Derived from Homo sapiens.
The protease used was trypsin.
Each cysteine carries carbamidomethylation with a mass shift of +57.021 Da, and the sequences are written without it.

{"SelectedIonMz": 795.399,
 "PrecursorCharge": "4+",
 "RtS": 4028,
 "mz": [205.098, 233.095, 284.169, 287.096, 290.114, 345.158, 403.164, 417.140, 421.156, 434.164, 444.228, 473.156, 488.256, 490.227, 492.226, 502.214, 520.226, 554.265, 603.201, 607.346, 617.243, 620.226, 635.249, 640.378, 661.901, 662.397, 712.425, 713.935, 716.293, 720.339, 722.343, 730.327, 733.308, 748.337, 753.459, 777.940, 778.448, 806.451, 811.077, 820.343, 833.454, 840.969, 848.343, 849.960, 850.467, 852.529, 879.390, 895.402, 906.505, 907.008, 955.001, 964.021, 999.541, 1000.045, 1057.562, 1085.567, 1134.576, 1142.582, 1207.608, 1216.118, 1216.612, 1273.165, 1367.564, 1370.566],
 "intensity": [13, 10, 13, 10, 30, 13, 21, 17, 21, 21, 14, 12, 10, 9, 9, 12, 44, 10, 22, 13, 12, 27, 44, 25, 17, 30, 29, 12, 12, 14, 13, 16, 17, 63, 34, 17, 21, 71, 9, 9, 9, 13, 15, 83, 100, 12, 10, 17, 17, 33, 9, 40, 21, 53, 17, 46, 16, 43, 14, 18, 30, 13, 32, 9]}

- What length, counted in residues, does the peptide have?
  Peptide length = 31 residues.

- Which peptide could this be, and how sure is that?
  TMGMVDIFNGDADLSGMTGSRGLVLSGVLHK
Match confidence: 99%

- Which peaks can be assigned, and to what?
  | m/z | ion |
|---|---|
| 850.467 | y17++ isotope |
| 849.960 | y17++ |
| 806.451 | y16++ |
| 748.337 | b7 |
| 1085.567 | y22++ |
| 635.249 | b6 |
| 520.226 | b5 |
| 1142.582 | y23++ |
| 964.021 | y19++ |
| 753.459 | y7 |
| 907.008 | y18++ isotope |
| 1367.564 | b13 |
| 290.114 | b3 |
| 1216.612 | y24++ isotope |
| 712.425 | y14++ |
| 640.378 | y6 |
| 434.164 | FNGD internal |
| 421.156 | b4 |
| 403.164 | GMVD internal |
| 778.448 | y15++ isotope |
| 999.541 | y20++ |
| 1216.118 | y24++ |
| 906.505 | y18++ |
| 777.940 | y15++ |
| 661.901 | y13++ |
| 895.402 | b8 |
| 730.327 | b7-H2O |
| 1207.608 | y24-NH3++ |
| 720.339 | a7 |
| 205.098 | a2 |
| 284.169 | y2 |
| 840.969 | y17-H2O++ |
| 502.214 | b5-H2O |
| 617.243 | b6-H2O |
| 852.529 | y8 |
| 287.096 | NGD internal |
| 233.095 | b2 |
| 955.001 | y19-H2O++ |
| 490.227 | DIFN internal |
| 811.077 | y24+++ |
| 492.226 | a5 |